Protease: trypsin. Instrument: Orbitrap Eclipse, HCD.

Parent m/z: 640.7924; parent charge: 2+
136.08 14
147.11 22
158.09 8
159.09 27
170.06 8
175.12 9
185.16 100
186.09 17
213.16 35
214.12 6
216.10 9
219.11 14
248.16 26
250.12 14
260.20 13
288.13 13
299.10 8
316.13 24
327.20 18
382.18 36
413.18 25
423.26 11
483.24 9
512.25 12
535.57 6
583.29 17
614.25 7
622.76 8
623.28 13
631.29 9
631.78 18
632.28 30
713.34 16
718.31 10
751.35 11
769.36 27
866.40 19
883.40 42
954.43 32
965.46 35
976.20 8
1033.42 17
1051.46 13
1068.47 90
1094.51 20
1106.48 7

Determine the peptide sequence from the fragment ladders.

The 2+ precursor ion, m/z 640.7924, has neutral mass 1279.570 Da.

y ladder, read from the C-terminal end, beginning with water plus a proton (19.018):
y1 147.11: +128.09 = K
y2 248.16: +101.05 = T
y(n) 751.35: +503.19 = an unassigned stretch
y(n) 866.40: +115.05 = D
y(n) 965.46: +99.06 = V
y(n) 1094.51: +129.05 = E
The last y ion falls 186.07 short of MH+, which corresponds to W

With a proton (1.007) as the starting point, the b ladder from the N-terminus reads:
b2 316.13: +315.12 = maybe E + W; order not shown
b(n) 1033.42: +717.29 = an unassigned stretch
Remainder from the last b ion to MH+ minus water: 229.15 = maybe K + T; order not shown

So far the sequence reads WEVD(503.19 Da)TK, with masses in place of the unread parts.

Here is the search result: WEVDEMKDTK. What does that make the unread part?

Gap 503.19 -> EMKD (503.205)
Its calculated mass is 1279.575 Da, and the precursor gives 1279.570.

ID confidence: near certain, 99%
Peaks accounted for: y1 = 147.11, y2 = 248.16, y6 = 751.35, y7 = 866.40, y8 = 965.46, y8^2+ = 483.24, y9 = 1094.51, b2 = 316.13, b8 = 1033.42, a2 = 288.13, prec-NH3^2+ = 632.28, imm(W) = 159.09